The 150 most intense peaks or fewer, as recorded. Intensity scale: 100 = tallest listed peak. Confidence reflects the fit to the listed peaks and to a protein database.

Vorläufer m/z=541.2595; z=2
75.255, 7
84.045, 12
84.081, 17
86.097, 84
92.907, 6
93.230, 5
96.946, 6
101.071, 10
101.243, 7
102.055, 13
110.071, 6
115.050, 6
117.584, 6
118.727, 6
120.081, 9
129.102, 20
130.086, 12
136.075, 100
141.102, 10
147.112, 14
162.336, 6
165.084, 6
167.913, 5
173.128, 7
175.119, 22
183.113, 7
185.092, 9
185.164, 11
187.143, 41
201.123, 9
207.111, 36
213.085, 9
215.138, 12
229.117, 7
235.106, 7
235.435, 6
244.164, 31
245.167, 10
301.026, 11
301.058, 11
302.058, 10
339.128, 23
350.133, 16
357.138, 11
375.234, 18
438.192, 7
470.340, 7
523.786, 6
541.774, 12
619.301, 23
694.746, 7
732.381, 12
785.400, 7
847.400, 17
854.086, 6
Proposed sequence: YADIEDLSR
Confidence: 0.98
Modified residues: none | Formula: C46H72N12O18 | Calculated monoisotopic mass: 1080.5088 Da | Mass error: -4.0 ppm | Matched intensity: 49% | Cleavages seen: 5 of 8 | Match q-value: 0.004 | Protein match: Putative 37.6 kDa protein in cld 5'region (NITMOv2_4523, A0A0K2GJV1) | Residues: 305-313 | Neutral mass: 1080.504 Da | Peptide ends: one end was not made by the enzyme
Explained peaks: 175.119 is y1, 375.234 is y3, 619.301 is y5, 732.381 is y6, 847.400 is y7, 235.106 is b2, 350.133 is b3, 207.111 is a2, 173.128 is int. LS-CO, 183.113 is int. LS-H2O, 201.123 is int. LS, 229.117 is int. DI, 84.045 is imm E-H2O, 86.097 is imm L/I, 102.055 is imm E, 136.075 is imm Y

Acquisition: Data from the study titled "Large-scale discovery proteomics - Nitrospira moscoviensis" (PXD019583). Sampled organism(s): Nitrospira moscoviensis. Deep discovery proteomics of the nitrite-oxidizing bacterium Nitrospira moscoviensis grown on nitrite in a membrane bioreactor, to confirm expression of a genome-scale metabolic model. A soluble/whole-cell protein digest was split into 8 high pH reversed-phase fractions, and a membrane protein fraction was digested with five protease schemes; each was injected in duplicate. Recorded for this sample: run type: fraction series; strain: M-1; genome: NZ_CP011801.1; material: cells; medium: NOB mineral salts medium with nitrite; setting: membrane bioreactor, steady state; extract: soluble protein fraction, high pH reversed-phase fractionated; fraction: high pH fraction 2. Protease for the digest: trypsin. Instrument for these spectra: Q Exactive.